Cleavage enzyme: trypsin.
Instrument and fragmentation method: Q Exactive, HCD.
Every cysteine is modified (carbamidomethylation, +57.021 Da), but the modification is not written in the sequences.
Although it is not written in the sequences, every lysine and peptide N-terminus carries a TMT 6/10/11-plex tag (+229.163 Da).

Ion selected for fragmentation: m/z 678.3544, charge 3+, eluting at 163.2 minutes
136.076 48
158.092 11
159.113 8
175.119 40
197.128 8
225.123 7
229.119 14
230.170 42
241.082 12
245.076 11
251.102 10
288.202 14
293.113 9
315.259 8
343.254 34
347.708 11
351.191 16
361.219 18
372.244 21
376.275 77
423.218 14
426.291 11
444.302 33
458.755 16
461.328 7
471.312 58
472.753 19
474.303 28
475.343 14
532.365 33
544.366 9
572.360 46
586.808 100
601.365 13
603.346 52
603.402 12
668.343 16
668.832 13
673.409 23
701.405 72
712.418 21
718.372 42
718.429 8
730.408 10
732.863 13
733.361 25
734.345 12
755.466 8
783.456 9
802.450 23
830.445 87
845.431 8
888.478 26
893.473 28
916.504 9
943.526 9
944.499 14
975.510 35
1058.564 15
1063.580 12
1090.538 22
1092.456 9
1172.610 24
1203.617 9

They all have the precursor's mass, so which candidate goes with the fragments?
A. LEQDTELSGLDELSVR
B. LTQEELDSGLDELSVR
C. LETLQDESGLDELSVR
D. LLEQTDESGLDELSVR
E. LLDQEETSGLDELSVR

Result: B, LTQEELDSGLDELSVR.

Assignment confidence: strong, 90%
Ions assigned: 158.09: y1-NH3 | 175.12: y1 | 229.12: int LD | 230.17: intact tag | 245.08: int DE | 315.26: a1 | 343.25: b1 | 361.22: y3 | 426.29: b2-H2O | 444.30: b2 | 474.30: y4 | 544.37: a3 | 572.36: b3 | 603.35: y5 | 673.41: a4 | 701.41: b4 | 718.37: y6 | 802.45: a5 | 830.45: b5 | 888.48: y8 | 943.53: b6 | 975.51: y9 | 1058.56: b7 | 1090.54: y10 | 1203.62: y11